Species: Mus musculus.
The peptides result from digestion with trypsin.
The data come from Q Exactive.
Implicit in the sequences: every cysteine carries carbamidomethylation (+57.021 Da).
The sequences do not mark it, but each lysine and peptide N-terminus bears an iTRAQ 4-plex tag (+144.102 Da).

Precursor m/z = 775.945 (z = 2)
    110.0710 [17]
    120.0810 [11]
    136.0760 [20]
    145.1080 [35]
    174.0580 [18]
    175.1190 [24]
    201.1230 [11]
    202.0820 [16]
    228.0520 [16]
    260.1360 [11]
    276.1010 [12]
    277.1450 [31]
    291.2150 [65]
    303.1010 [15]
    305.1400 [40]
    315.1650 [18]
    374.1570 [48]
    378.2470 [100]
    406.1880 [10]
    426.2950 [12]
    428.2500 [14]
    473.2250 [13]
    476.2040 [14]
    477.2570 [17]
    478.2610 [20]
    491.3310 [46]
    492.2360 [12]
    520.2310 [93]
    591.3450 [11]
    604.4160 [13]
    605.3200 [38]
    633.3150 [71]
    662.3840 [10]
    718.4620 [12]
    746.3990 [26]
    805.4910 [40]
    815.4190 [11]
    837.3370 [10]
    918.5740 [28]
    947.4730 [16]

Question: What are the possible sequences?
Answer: CTNIISNIISK
Assignment confidence: 99%
Next best: n/a

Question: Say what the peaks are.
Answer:
- y1, 291.2150
- y2, 378.2470
- y3, 491.3310
- y4, 604.4160
- y5, 718.4620
- y6, 805.4910
- y7, 918.5740
- b1, 305.1400
- b2, 406.1880
- b3, 520.2310
- b4, 633.3150
- b5, 746.3990
- b7, 947.4730
- b6-18, 815.4190
- a1, 277.1450
- a3, 492.2360
- a4, 605.3200
- int(IS), 201.1230
- int(SN), 202.0820
- int(ISN), 315.1650
- int(NIIS), 428.2500
- whole tag, 145.1080